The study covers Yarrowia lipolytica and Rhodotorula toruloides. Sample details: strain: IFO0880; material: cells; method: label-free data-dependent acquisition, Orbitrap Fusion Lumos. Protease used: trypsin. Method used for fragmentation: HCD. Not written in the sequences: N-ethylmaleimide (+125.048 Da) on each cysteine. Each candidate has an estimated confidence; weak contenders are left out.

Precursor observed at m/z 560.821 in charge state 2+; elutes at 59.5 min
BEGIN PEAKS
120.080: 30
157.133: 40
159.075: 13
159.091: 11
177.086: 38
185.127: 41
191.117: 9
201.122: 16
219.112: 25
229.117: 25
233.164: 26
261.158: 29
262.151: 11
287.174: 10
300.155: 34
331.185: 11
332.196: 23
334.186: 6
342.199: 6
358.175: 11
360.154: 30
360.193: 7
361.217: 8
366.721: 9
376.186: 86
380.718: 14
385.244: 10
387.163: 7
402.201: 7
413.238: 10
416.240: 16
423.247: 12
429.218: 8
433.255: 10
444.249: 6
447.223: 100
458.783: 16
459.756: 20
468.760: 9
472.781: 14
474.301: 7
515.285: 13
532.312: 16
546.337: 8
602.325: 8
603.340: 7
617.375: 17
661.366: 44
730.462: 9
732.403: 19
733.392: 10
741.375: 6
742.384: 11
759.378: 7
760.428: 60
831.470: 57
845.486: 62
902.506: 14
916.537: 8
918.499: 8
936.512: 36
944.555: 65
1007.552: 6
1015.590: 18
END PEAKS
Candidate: IAPVHVLDVAS (very strong, 99%)
PTMs: none; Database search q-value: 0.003; Neutral mass: 1119.627 Da; Specificity: one end was not made by the enzyme
Ion assignments: 177.09: y2; 936.51: y9; 468.76: y9^2+; 1007.55: y10; 185.13: b2; 617.38: b6; 730.46: b7; 845.49: b8; 423.25: b8^2+; 944.56: b9; 472.78: b9^2+; 1015.59: b10; 159.08: y2-H2O; 918.50: y9-H2O; 459.76: y9-H2O^2+; 157.13: a2; 334.19: PVH internal; 433.26: PVHV internal; 546.34: PVHVL internal; 661.37: PVHVLD internal